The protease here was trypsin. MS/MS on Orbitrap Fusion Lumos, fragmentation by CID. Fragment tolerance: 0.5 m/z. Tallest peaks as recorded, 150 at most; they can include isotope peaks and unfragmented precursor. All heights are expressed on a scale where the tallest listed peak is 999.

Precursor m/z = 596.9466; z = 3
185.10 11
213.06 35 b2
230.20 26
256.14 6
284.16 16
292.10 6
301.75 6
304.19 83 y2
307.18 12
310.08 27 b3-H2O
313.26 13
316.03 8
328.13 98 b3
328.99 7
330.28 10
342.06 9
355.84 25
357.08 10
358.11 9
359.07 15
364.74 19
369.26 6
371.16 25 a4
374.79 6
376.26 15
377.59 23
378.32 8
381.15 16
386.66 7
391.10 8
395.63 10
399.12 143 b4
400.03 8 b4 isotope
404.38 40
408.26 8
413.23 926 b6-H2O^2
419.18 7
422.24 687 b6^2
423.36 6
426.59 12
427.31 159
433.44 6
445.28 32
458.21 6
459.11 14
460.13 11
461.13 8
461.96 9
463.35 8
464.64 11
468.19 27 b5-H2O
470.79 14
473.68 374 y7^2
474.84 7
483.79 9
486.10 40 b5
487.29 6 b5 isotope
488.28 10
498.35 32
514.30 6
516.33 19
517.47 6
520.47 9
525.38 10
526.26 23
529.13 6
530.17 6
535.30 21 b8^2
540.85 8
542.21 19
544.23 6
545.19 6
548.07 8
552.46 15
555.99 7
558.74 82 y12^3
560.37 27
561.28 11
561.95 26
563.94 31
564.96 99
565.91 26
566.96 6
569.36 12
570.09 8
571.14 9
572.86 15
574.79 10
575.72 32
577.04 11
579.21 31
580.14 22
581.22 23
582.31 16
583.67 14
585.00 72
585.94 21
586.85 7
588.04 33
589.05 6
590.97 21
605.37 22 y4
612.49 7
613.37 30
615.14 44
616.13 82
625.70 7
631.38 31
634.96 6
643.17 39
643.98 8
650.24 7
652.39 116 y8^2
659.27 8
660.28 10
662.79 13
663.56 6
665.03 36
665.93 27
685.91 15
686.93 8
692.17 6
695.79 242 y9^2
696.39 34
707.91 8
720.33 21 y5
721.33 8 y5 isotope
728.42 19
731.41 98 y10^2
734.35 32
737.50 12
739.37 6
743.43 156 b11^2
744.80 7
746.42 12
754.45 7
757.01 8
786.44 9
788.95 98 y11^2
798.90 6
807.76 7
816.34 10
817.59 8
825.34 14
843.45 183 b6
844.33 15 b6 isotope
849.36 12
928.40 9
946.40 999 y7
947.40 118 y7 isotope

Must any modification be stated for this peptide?
Yes, record a TMT 6/10/11-plex tag on K6.

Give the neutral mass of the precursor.
Subtract 1.00728 from the m/z and multiply the result by 3: 1787.818 Da.

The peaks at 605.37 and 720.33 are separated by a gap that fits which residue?
A difference of 114.96 is observed; it matches aspartate (D), residue mass 115.03.

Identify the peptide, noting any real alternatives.
DPDASK[+229.1629]PEDWDER
Estimated confidence: almost certain